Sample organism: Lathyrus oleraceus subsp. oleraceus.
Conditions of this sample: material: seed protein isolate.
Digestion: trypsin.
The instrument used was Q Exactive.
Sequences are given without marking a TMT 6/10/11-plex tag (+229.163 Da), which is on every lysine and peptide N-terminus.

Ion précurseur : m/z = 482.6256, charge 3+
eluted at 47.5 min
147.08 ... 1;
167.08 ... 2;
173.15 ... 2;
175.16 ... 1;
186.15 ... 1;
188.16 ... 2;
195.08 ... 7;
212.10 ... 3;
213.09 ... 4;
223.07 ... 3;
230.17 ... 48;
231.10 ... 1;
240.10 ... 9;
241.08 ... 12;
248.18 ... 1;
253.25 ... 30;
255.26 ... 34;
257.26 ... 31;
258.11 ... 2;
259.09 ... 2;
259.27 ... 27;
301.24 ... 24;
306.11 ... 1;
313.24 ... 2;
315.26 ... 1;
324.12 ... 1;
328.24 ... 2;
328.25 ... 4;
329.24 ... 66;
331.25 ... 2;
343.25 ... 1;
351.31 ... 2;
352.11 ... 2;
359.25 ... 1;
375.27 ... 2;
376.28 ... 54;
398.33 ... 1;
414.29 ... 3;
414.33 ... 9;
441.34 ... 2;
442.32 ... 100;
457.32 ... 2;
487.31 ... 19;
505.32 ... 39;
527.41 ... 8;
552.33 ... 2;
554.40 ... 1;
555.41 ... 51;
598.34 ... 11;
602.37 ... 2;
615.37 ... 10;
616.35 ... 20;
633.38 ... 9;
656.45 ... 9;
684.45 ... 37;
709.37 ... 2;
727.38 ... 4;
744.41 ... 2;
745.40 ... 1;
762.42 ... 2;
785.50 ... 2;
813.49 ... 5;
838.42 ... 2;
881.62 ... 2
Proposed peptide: VLLEEQEK (very strong, 99%)
Modified residues: only the fixed ones; Observed mass: 1444.855 Da; Residues the ladder does not order: none
Identified fragments: 376.28 = y1, 505.32 = y2, 633.38 = y3, 762.42 = y4, 329.24 = b1, 442.32 = b2, 555.41 = b3, 684.45 = b4, 813.49 = b5, 359.25 = y1-NH3, 487.31 = y2-H2O, 615.37 = y3-H2O, 616.35 = y3-NH3, 744.41 = y4-H2O, 745.40 = y4-NH3, 301.24 = a1, 414.33 = a2, 527.41 = a3, 656.45 = a4, 785.50 = a5, 231.10 = internal EE-CO, 240.10 = internal EQ-H2O, 241.08 = internal EE-H2O, 258.11 = internal EQ, 259.09 = internal EE, 230.17 = tag ion